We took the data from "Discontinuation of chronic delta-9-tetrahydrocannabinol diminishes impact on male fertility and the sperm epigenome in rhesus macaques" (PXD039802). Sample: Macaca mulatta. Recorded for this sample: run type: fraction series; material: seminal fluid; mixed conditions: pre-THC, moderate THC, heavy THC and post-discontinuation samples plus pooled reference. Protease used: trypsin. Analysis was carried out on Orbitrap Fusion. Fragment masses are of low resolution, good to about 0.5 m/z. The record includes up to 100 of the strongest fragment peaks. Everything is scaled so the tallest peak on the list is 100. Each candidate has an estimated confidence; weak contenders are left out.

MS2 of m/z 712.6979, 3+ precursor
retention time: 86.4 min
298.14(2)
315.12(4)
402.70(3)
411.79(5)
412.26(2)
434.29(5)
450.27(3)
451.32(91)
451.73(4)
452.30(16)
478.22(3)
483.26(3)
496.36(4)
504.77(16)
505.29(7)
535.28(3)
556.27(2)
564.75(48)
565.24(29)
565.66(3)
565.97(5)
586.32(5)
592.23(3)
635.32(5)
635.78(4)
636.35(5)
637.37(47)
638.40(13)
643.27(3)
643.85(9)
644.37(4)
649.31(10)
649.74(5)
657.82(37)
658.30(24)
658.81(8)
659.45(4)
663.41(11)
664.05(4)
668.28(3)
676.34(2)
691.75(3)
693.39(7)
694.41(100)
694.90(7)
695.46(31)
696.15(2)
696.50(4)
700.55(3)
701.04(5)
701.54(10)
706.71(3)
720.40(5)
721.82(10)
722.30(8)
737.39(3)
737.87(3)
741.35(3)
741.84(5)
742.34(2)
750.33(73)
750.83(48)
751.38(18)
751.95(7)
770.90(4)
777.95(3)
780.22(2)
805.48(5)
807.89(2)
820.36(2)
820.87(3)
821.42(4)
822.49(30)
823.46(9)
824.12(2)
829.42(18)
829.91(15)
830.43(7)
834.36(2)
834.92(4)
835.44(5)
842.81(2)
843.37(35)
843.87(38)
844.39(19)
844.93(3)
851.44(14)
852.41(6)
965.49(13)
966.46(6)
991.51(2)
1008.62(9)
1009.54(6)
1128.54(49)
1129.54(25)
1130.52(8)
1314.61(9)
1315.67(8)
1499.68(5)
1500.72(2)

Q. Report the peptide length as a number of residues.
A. Residues: 12.

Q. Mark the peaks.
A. 411.79 = y4²⁺, 451.32 = y1, 483.26 = b6²⁺, 504.77 = y5²⁺, 535.28 = b2, 564.75 = b7²⁺, 586.32 = y6²⁺, 637.37 = y2, 638.40 = y2+i, 657.82 = b8²⁺, 663.41 = b3, 694.41 = y3, 720.40 = b4, 721.82 = b9²⁺, 737.39 = y9²⁺, 750.33 = b10²⁺, 805.48 = y4-NH3, 822.49 = y4, 843.87 = b11²⁺, 851.44 = b5, 852.41 = b5+i, 965.49 = b6, 966.46 = b6+i, 991.51 = y5-NH3, 1008.62 = y5, 1009.54 = y5+i, 1128.54 = b7, 1129.54 = b7+i, 1314.61 = b8, 1315.67 = b8+i, 1499.68 = b10, 1500.72 = b10+i

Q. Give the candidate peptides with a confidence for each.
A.
1) (tmtpro)-ETQGMNYWQGWK(tmtpro) 0.99

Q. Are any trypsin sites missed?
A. It has none.

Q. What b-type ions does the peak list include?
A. b2, b3, b4, b5, b6, b7, b8, b9, b10 and b11.

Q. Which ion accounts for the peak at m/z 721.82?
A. The peak at m/z 721.82 is assigned to b9²⁺, which represents the first 9 residues (ETQGMNYWQ), charge 2+.